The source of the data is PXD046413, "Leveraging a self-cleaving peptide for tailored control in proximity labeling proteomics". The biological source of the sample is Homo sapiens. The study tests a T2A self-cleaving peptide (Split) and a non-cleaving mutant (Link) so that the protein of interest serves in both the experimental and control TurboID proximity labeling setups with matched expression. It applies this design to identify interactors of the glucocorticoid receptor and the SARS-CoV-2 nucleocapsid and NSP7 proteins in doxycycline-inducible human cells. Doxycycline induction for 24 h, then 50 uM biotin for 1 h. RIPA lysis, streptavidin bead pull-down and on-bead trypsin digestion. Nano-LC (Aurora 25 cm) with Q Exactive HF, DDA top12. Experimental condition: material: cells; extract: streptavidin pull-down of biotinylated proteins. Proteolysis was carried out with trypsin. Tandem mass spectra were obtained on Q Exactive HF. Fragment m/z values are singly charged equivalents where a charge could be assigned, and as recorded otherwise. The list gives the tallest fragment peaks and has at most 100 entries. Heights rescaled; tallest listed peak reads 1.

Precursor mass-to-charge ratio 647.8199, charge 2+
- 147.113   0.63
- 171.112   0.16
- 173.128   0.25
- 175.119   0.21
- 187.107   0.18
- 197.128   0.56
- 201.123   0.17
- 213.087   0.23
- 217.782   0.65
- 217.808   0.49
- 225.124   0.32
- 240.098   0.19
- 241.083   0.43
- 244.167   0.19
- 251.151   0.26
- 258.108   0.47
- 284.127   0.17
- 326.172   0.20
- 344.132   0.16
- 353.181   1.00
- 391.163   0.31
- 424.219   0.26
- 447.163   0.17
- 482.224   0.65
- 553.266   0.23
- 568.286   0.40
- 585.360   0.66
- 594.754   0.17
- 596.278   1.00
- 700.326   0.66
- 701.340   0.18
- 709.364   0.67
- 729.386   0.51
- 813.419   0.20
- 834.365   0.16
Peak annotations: y(1) 147.113, a(2) 197.128, b(2) 225.124, b(3) 353.181, internal FEN 391.163, y(3) 424.219, b(4) 482.224, y(4) 553.266, y(5) 700.326, y(6) 813.419
Best hit: (pyro)-QLQEIFENYK
How sure: confident, 99%
Chemical formula: C60H87N13O19 | Cleavages seen: 7 of 9 | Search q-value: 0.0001 | From protein: Nucleoprotein TPR (TPR, P12270) | Taxon: Homo sapiens | Precursor neutral mass: 1293.625 Da